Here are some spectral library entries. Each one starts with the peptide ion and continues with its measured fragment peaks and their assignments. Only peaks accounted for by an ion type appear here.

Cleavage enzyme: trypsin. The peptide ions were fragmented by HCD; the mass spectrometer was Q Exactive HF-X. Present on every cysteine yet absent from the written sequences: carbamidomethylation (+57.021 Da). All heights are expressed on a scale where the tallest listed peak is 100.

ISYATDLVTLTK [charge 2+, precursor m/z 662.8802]
m/z=129.104; abundance=31; assignment=y1-H2O | m/z=136.078; abundance=100; assignment=imm(Y) |
m/z=147.115; abundance=24; assignment=y1 | m/z=173.131; abundance=39; assignment=a2 |
m/z=201.126; abundance=40; assignment=b2 | m/z=346.182; abundance=29; assignment=b3-H2O |
m/z=462.299; abundance=22; assignment=y4 | m/z=789.488; abundance=18; assignment=y7 |
m/z=890.531; abundance=48; assignment=y8 | m/z=961.569; abundance=40; assignment=y9 |
m/z=1124.634; abundance=28; assignment=y10 | m/z=1211.667; abundance=31; assignment=y11
Estimated confidence: 98%